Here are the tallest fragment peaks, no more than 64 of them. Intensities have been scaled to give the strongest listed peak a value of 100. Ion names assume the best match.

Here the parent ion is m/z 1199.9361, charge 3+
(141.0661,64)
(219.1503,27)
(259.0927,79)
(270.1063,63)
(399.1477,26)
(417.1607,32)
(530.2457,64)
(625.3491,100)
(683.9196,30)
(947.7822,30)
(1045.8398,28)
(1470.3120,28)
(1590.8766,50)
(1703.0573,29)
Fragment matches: 625.3491 (y5), 1590.8766 (y14), 417.1607 (b4), 530.2457 (b5), 141.0661 (b2-H2O), 270.1063 (b3-H2O), 399.1477 (b4-H2O), 259.0927 (int. EE)
Likeliest peptide: GTEELFVDGDEIELNFQAPVHLSALFTPHLMK (confidence 60%)

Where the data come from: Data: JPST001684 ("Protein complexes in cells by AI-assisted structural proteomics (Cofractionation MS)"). Origin (species): Bacillus subtilis subsp. subtilis str. 168. Sample conditions: strain: 168. The protein sample was treated with trypsin for digestion. Acquired on Q Exactive.